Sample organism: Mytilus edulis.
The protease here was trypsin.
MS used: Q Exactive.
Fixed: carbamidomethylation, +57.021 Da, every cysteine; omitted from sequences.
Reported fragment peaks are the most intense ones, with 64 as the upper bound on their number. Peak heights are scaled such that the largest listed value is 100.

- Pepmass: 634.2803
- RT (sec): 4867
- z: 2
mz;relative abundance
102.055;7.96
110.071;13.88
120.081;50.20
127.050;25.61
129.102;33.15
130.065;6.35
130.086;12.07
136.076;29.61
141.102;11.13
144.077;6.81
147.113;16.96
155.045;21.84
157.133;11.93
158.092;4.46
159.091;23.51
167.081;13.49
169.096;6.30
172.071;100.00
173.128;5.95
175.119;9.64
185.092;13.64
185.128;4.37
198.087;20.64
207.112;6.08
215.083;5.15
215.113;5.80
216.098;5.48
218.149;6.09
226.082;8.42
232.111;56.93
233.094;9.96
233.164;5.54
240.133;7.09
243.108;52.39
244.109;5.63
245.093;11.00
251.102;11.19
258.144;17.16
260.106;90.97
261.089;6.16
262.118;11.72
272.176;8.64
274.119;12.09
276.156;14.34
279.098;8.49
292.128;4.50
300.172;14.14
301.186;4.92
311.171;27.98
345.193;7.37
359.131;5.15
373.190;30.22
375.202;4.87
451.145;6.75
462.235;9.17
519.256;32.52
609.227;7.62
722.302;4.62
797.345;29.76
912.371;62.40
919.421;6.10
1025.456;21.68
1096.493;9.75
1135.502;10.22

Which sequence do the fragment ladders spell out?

The neutral mass of the precursor (m/z 634.2803, 2+) is 1266.546 Da.

In the y series, reading runs from the C-terminus and begins at water plus a proton (19.018):
y1 147.113: +128.095 = K
y2 276.156: +129.043 = E
y3 462.235: +186.079 = W
y4 519.256: +57.021 = G
y6 797.345: +278.089 = maybe D + Y, or F + M, or M + M(+15.99); order not shown
y7 912.371: +115.026 = D
y8 1025.456: +113.085 = L/I
y9 1096.493: +71.037 = A
End of the y ladder to MH+: 171.06 = maybe G + N; order not shown

b ions: N-terminus first, starting mass one proton (1.007):
b2 172.071: +171.064 = maybe G + N; order not shown
b3 243.108: +71.037 = A

Sequence with mass gaps: (171.064 Da)ALD(278.089 Da)GWEK. Read L as L or I.

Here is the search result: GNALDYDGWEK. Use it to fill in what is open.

- GN: calculated 171.064, observed 171.064
- YD: calculated 278.090, observed 278.089
Its calculated mass is 1266.552 Da, and the precursor gives 1266.546.

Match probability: 0.99
Matched peaks:
| m/z | ion |
|---|---|
| 147.113 | y1 |
| 276.156 | y2 |
| 462.235 | y3 |
| 519.256 | y4 |
| 797.345 | y6 |
| 912.371 | y7 |
| 1025.456 | y8 |
| 1096.493 | y9 |
| 172.071 | b2 |
| 243.108 | b3 |
| 129.102 | y1-H2O |
| 130.086 | y1-NH3 |
| 258.144 | y2-H2O |
| 155.045 | b2-NH3 |
| 226.082 | b3-NH3 |
| 144.077 | a2 |
| 215.113 | a3 |
| 157.133 | int. AL-CO |
| 185.128 | int. AL |
| 244.109 | int. GW |
| 251.102 | int. DY-CO |
| 279.098 | int. DY |
| 359.131 | int. DGW |
| 451.145 | int. DYDG |
| 102.055 | imm E |
| 136.076 | imm Y |
| 159.091 | imm W |